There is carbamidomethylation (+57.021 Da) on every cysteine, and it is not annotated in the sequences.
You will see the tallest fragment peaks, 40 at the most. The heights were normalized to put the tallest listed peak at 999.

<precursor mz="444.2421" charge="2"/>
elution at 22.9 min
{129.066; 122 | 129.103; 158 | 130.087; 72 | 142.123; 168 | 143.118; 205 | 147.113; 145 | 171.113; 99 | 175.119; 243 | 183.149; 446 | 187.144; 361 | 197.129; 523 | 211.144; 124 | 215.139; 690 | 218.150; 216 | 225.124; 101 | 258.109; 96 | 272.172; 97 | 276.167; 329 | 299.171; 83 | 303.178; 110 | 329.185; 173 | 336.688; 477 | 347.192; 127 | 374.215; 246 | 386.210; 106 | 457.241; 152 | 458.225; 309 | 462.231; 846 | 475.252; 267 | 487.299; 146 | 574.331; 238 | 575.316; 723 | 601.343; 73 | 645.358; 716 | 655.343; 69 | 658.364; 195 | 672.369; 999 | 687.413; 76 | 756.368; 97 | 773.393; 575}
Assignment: EIGLQEAK (90%)
PTMs: none | Monoisotopic mass: 886.4760 Da | Mass error: -7.1 ppm | Backbone bonds with an ion: 5 of 7 | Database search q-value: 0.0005 | Residues the ladder does not order: E1-I2, G3-L4
Matched peaks:
- y1-H2O, 129.103
- y1-NH3, 130.087
- y1, 147.113
- a2, 215.139
- y2, 218.150
- b2-H2O, 225.124
- GLQ internal, 299.171
- y3-H2O, 329.185
- y3, 347.192
- y4-H2O, 457.241
- y4-NH3, 458.225
- y4, 475.252
- y6, 645.358

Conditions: The biological source of the sample is Moorella thermoacetica ATCC 39073. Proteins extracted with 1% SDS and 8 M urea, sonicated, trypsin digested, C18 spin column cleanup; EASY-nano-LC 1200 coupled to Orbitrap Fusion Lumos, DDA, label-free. Sample details: strain: ATCC 39073. The sample was digested using trypsin. Note that the data were acquired on Orbitrap Fusion Lumos with HCD fragmentation.